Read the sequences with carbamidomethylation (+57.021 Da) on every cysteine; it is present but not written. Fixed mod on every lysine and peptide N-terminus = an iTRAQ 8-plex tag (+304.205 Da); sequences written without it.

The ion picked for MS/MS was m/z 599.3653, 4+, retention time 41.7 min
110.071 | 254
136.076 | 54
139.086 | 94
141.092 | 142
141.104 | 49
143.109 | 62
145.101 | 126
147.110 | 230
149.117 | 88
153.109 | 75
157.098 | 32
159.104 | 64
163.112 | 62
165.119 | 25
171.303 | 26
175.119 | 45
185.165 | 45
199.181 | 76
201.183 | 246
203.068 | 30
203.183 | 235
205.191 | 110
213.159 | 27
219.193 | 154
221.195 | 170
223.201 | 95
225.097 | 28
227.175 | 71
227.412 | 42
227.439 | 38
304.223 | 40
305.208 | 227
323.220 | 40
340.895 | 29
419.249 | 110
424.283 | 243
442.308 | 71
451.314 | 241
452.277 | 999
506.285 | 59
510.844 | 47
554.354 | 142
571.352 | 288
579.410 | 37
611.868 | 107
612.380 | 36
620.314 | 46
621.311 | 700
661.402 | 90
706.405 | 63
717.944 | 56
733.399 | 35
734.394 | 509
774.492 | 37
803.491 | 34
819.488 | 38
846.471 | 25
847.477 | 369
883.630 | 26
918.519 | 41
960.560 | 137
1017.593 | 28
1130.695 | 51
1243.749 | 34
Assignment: NSDLLLLVDSHKK
Posterior probability: 0.99
Elemental formula: C86[13C]21H184N27[15N]3O30
Intensity explained: 41%
Backbone bonds with an ion: 12 of 12
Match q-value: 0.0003
Ion assignments:
* 621.31 = b3
* 734.39 = b4
* 847.48 = b5
* 110.07 = imm H
* 451.31 = y1
* 305.21 = intact tag
* 554.35 = y4^2+
* 960.56 = b6
* 419.25 = b1
* 611.87 = y5^2+
* 661.40 = y6^2+
* 442.31 = y2^2+
* 506.29 = b2
* 717.94 = y7^2+
* 510.84 = y3^2+
* 819.49 = a5
* 774.49 = y8^2+
* 340.90 = y3^3+

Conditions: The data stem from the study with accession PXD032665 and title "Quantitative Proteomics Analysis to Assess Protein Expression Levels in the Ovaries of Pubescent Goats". The material is from Capra hircus. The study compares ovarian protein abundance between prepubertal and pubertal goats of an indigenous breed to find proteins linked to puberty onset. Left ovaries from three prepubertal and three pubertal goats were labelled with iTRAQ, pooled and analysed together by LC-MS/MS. Experimental condition: strain: Anhui white goat; material: ovary; itraq mix: prepubertal and pubertal ovaries. The protease here was trypsin. Instrument | Q Exactive HF.